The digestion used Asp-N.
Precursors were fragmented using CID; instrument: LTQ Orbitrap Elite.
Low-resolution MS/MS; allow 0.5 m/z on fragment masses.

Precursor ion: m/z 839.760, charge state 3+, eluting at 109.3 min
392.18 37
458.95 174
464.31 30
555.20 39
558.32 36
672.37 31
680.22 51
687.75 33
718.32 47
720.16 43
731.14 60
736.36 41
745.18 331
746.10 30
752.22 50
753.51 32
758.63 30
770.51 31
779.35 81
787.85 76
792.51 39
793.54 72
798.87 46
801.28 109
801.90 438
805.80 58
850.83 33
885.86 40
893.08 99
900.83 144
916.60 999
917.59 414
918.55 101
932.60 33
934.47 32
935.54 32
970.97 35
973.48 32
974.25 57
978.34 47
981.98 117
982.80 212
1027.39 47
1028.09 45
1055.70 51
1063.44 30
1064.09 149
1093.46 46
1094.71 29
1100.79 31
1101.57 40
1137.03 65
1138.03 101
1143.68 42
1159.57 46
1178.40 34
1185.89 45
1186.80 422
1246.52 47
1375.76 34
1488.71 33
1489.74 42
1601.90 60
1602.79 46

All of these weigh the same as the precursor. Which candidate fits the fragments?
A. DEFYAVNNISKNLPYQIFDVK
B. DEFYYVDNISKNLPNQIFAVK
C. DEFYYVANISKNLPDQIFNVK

Best fit: B
b and y ion matches: 6 for A, 27 for B and 12 for C.

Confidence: 0.99
Labelled peaks:
- y4, 464.31
- y8, 916.60
- y8(2+), 458.95
- y10, 1143.68
- y14(2+), 793.54
- y16(2+), 900.83
- y17(2+), 981.98
- b3, 392.18
- b4, 555.20
- b5, 718.32
- b9, 1159.57
- b10, 1246.52
- b11(2+), 687.75
- b12, 1488.71
- b12(2+), 745.18
- b13, 1601.90
- b16(2+), 970.97
- b13(2+) or y7-H2O, 801.28
- y8 13C, 917.59
- b13 13C, 1602.79